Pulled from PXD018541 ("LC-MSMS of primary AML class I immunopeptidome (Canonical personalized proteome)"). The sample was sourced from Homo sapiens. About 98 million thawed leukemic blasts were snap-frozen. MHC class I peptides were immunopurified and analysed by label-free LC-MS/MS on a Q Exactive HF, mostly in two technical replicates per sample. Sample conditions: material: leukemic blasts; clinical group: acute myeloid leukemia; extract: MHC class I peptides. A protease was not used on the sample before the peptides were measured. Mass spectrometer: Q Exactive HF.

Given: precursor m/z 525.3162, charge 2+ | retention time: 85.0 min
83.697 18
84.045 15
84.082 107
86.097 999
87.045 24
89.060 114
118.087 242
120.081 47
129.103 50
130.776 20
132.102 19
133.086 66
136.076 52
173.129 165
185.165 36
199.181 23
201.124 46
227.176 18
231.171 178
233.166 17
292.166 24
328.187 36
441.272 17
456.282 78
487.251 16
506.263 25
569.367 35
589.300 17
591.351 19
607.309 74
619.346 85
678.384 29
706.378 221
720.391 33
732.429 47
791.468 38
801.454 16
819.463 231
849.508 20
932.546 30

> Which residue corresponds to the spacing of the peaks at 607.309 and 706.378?
Here the gap is 99.069, a match for valine (V) with its residue mass of 99.068.

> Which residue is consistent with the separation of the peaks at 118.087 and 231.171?
The residue mass of leucine or isoleucine (L/I) is 113.084, which matches the gap of 113.084.

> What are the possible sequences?
#1 SLYKDVILV: 99%

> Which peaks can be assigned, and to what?
| m/z | ion |
|---|---|
| 86.10 | imm. L/I |
| 118.09 | y1 |
| 819.46 | b7 |
| 706.38 | b6 |
| 231.17 | y2 |
| 173.13 | a2 |
| 84.08 | imm. K-NH3 |
| 456.28 | int KDVI |
| 607.31 | b5 |
| 136.08 | imm. Y |
| 201.12 | b2 |
| 791.47 | a7 |
| 328.19 | int DVI |
| 932.55 | b8 |
| 678.38 | a6 |
| 506.26 | int YKDV |
| 292.17 | int YK |
| 199.18 | int IL-CO |
| 849.51 | y7 |
| 227.18 | int IL |
| 441.27 | int DVIL |
| 589.30 | b5-H2O |
| 801.45 | b7-H2O |